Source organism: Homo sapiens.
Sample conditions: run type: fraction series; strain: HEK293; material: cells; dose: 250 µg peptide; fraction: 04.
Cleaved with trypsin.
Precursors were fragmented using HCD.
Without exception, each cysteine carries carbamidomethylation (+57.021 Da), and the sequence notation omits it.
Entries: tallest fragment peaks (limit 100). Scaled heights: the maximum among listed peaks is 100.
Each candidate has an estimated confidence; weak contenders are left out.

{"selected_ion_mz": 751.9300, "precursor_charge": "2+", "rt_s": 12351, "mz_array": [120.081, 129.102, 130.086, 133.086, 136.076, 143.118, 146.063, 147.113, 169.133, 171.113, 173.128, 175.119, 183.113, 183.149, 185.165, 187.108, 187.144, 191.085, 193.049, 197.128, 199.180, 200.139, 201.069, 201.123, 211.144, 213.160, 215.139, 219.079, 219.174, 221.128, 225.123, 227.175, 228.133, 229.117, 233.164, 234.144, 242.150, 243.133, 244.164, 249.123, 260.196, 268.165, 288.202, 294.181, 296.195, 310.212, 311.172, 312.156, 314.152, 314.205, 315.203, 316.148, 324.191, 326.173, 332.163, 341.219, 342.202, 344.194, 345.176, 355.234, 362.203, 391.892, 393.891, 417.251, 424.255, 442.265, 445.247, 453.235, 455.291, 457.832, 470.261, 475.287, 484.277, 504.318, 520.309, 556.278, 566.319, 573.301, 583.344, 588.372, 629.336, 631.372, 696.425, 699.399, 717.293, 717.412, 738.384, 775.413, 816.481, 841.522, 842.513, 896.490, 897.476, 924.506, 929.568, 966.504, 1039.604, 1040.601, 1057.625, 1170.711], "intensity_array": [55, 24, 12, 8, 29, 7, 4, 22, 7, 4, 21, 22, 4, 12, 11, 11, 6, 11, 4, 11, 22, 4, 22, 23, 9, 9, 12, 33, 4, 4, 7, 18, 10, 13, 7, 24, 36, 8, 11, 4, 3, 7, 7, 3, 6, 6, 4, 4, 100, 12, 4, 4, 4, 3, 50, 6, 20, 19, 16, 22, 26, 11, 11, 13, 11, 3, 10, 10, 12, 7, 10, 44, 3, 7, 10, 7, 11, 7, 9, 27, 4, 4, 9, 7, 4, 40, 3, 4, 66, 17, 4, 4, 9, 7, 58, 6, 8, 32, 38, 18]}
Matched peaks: y1 at 147.113, y2 at 234.144, y3 at 362.203, y4 at 475.287, y5 at 588.372, y6 at 717.412, y7 at 816.481, y8 at 929.568, y9 at 1057.625, y10 at 1170.711, b2 at 219.079, b3 at 332.163, b4 at 445.247, b5 at 573.301, y1-H2O at 129.102, y1-NH3 at 130.086, y3-H2O at 344.194, y3-NH3 at 345.176, y6-H2O at 699.399, y9-H2O at 1039.604, y9-NH3 at 1040.601, y9-H2O++ at 520.309, b2-H2O at 201.069, b3-H2O at 314.152, b5-NH3 at 556.278, b8-H2O at 896.490, b8-NH3 at 897.476, a2 at 191.085, a4 at 417.251, internal SL-CO at 173.128, internal SL-H2O at 183.113, internal LV-CO at 185.165, internal LL-CO at 199.180, internal SL at 201.123, internal LV at 213.160, internal EI-CO at 215.139, internal EI-H2O at 225.123, internal LL at 227.175, internal VE at 229.117, internal LQ at 242.150, internal EI at 243.133, internal SLL-H2O at 296.195, internal SLL at 314.205, internal LVE-H2O at 324.191, internal QLV at 341.219, internal LVE at 342.202, internal LLQ at 355.234, internal SLLQ at 442.265, internal QLVE at 470.261, internal EILQ at 484.277
Suggested sequence: MSLLQLVEILQSK isolated at M+1 (90%)
PTMs: none | Formula: C67H120N16O20S | Calculated mass: 1500.8586 Da | Explained intensity: 71% | Cleavages seen: 11 of 12 | Protein match: Unconventional myosin-Ic (MYO1C, O00159) | Taxon: Homo sapiens | Stretches of unproven order: M1-S2